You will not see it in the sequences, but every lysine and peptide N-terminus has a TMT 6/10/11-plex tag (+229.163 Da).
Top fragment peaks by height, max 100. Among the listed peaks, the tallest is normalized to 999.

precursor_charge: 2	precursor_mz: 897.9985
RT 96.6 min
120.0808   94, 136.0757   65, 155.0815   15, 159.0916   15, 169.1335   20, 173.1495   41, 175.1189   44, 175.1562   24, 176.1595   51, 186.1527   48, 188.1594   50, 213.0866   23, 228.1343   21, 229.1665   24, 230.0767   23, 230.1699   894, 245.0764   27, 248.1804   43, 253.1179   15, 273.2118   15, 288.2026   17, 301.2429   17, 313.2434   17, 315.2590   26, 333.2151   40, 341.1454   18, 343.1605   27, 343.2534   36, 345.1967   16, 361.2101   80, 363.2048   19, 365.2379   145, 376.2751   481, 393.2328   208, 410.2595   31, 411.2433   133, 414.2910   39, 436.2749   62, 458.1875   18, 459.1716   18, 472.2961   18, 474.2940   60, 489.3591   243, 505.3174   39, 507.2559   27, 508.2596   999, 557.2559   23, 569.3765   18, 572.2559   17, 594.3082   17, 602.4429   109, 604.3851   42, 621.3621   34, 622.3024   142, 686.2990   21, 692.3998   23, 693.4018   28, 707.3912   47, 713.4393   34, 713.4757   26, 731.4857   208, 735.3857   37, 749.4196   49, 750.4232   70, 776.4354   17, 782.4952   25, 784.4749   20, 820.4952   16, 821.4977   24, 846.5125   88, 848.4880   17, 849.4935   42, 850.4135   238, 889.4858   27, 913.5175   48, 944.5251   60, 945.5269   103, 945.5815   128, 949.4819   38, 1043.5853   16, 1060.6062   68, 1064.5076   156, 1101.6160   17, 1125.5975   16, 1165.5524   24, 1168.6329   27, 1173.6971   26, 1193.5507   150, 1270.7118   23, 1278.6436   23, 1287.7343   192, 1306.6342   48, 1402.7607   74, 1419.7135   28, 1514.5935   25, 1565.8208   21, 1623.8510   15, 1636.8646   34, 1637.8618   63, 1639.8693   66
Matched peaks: 376.2751 -> y1, 489.3591 -> y2, 602.4429 -> y3, 731.4857 -> y4, 846.5125 -> y5, 945.5815 -> y6, 1060.6062 -> y7, 1173.6971 -> y8, 1287.7343 -> y9, 1402.7607 -> y10, 393.2328 -> b1, 508.2596 -> b2, 622.3024 -> b3, 735.3857 -> b4, 850.4135 -> b5, 949.4819 -> b6, 1064.5076 -> b7, 1193.5507 -> b8, 1306.6342 -> b9, 1419.7135 -> b10, 713.4757 -> y4-H2O, 1043.5853 -> y7-NH3, 1270.7118 -> y9-NH3, 365.2379 -> a1, 594.3082 -> a3, 707.3912 -> a4, 1165.5524 -> a8, 1278.6436 -> a9, 889.4858 -> prec-NH3^2, 228.1343 -> internal NI, 230.0767 -> internal DN, 245.0764 -> internal DE, 343.1605 -> internal DNI, 458.1875 -> internal DNID, 459.1716 -> internal DVDE, 136.0757 -> immonium Y, 230.1699 -> intact tag
Peptide: YDNIDVDEILK
Certainty: 99%
Close rivals: none in contention
Modifications: only the fixed ones
Elemental formula: C75[13C]8H133N15[15N]2O26
Matched intensity: 70%
Backbone bonds with an ion: 10 of 10
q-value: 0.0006
Residues whose order the peaks leave open: none

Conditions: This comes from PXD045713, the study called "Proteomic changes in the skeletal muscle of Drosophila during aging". Taxonomy: Drosophila melanogaster. Sample details: run type: fraction series; strain: w1118; material: thorax (skeletal muscle), male; mixed conditions: age 1 week and 8 weeks; fraction: 7. Proteins were subjected to digestion with trypsin. Run on Orbitrap Fusion, fragmented with HCD.